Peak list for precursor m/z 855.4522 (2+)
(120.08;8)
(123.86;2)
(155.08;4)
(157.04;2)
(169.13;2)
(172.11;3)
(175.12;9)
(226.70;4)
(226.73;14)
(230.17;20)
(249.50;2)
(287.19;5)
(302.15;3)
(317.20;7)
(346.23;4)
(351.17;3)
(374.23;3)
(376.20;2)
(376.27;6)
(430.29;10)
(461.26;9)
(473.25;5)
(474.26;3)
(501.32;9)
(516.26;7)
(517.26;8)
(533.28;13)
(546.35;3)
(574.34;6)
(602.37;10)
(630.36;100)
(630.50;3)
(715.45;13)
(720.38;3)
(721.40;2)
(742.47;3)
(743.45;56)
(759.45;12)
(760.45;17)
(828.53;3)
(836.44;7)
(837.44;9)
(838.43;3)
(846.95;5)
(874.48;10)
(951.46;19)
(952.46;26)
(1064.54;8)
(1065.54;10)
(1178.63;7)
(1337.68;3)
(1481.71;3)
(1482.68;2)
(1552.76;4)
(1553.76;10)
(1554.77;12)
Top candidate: (+229.16)-GSSIFDDLIPGFGR [confident, 99%]
PTMs: a TMT 6/10/11-plex tag on the N-terminus
Chemical formula: C75[13C]4H121N18[15N]O23
Precursor error: -5.2 ppm
Intensity explained: 30%
Backbone bonds with an ion: 10 of 13
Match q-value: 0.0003
Measured neutral mass: 1708.890 Da
Residues the ladder does not order: P10-G13
Fragment annotation:
(120.08;8) <imm. F>
(123.86;2) <?>
(155.08;4) <?>
(157.04;2) <?>
(169.13;2) <?>
(172.11;3) <?>
(175.12;9) <y1>
(226.70;4) <?>
(226.73;14) <?>
(230.17;20) <tag ion>
(249.50;2) <?>
(287.19;5) <b1>
(302.15;3) <int. PGF>
(317.20;7) <?>
(346.23;4) <a2>
(351.17;3) <?>
(374.23;3) <b2>
(376.20;2) <?>
(376.27;6) <?>
(430.29;10) <?>
(461.26;9) <b3>
(473.25;5) <?>
(474.26;3) <?>
(501.32;9) <?>
(516.26;7) <y5-NH3>
(517.26;8) <?>
(533.28;13) <y5>
(546.35;3) <a4>
(574.34;6) <b4>
(602.37;10) <?>
(630.36;100) <?>
(630.50;3) <?>
(715.45;13) <?>
(720.38;3) <?>
(721.40;2) <b5>
(742.47;3) <?>
(743.45;56) <?>
(759.45;12) <y7>
(760.45;17) <?>
(828.53;3) <?>
(836.44;7) <b6>
(837.44;9) <?>
(838.43;3) <?>
(846.95;5) <precursor-NH3++>
(874.48;10) <y8>
(951.46;19) <b7>
(952.46;26) <?>
(1064.54;8) <b8>
(1065.54;10) <b8 iso1>
(1178.63;7) <?>
(1337.68;3) <?>
(1481.71;3) <?>
(1482.68;2) <?>
(1552.76;4) <?>
(1553.76;10) <?>
(1554.77;12) <?>

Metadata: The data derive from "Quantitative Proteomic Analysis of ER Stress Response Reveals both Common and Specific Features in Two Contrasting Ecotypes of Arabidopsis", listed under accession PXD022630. Sample source (organism): Arabidopsis thaliana. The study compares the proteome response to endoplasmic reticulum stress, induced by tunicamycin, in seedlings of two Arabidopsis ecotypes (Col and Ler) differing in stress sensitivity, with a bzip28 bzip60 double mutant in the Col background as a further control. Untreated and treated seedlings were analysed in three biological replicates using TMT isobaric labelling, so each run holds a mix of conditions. The proteins underwent trypsin digestion. How were the spectra acquired? On Q Exactive, using HCD.